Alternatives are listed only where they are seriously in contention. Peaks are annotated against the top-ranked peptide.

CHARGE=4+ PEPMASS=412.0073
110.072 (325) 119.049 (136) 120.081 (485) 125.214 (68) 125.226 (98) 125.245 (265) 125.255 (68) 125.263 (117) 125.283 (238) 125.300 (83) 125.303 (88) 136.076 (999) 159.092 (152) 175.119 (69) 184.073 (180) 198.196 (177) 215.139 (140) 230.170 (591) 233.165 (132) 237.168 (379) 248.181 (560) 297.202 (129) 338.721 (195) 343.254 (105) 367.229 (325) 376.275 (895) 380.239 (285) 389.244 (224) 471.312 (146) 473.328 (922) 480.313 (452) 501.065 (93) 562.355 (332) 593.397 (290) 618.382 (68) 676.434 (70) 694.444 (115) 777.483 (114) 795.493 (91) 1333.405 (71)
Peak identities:
mz,ion
376.275,y1
473.328,y2
237.168,y2^2
367.229,b1
480.313,b2
593.397,b3
297.202,b3^2
694.444,b4
795.493,b5
618.382,y3-H2O
676.434,b4-H2O
338.721,b4-H2O^2
777.483,b5-H2O
389.244,b5-H2O^2
215.139,LT internal
110.072,Imm-H
136.076,Imm-Y
230.170,intact tag
First choice: [+229.1629]-HLLTTLTYPK[+229.1629] - 0.99
Elemental formula: C72[13C]8H131N15[15N]2O19 | Calculated monoisotopic mass: 1644.0016 Da | Error: -0.9 ppm | Cleavages seen: 7 of 9 | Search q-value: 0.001 | Neutral mass: 1644.000 Da

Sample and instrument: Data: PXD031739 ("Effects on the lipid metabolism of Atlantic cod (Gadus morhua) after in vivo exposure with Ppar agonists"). The sample was prepared from Gadus morhua. Protease: trypsin. How were the spectra acquired? On Q Exactive, using HCD.